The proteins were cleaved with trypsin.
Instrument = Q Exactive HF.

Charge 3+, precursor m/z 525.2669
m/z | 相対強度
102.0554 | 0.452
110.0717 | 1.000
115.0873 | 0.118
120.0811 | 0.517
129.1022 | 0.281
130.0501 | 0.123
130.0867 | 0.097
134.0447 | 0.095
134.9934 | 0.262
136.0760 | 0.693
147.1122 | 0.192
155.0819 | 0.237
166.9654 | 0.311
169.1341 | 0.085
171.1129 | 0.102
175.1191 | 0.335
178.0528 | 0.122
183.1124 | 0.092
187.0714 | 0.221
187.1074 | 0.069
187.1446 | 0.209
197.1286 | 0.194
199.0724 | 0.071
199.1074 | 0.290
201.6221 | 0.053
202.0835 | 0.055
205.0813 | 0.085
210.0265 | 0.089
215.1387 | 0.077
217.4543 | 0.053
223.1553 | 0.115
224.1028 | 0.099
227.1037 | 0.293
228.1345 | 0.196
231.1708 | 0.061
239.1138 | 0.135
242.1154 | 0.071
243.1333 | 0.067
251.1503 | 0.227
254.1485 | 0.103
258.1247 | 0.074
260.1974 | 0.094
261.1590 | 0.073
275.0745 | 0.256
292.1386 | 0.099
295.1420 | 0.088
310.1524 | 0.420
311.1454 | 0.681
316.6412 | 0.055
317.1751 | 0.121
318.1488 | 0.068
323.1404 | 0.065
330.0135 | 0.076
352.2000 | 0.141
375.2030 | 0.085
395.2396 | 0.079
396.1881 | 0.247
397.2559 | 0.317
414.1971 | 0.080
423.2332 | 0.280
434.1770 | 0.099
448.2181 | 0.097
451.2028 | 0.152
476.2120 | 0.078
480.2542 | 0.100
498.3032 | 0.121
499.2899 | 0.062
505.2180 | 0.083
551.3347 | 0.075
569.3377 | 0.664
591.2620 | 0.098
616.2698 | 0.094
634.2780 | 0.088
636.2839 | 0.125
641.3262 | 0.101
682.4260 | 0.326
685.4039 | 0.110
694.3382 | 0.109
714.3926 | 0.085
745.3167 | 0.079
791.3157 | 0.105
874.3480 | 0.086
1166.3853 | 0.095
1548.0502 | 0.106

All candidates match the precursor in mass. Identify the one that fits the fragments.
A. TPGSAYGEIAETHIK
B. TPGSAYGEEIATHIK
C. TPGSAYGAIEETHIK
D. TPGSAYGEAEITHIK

The answer is B, TPGSAYGEEIATHIK.

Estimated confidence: 0.99
Assigned peaks: 147.1122 y1 | 260.1974 y2 | 397.2559 y3 | 498.3032 y4 | 569.3377 y5 | 682.4260 y6 | 199.1074 b2 | 414.1971 b5 | 634.2780 b7 | 129.1022 y1-18 | 130.0867 y1-17 | 551.3347 y5-18 | 396.1881 b5-18 | 616.2698 b7-18 | 745.3167 b8-18 | 874.3480 b9-18 | 171.1129 a2 | 228.1345 a3 | 224.1028 PGS-18 internal | 242.1154 PGS internal | 292.1386 ATH-18 internal | 310.1524 ATH internal | 352.2000 THI internal | 423.2332 IATH internal | 476.2120 PGSAY internal | 102.0554 imm(E) | 110.0717 imm(H) | 136.0760 imm(Y)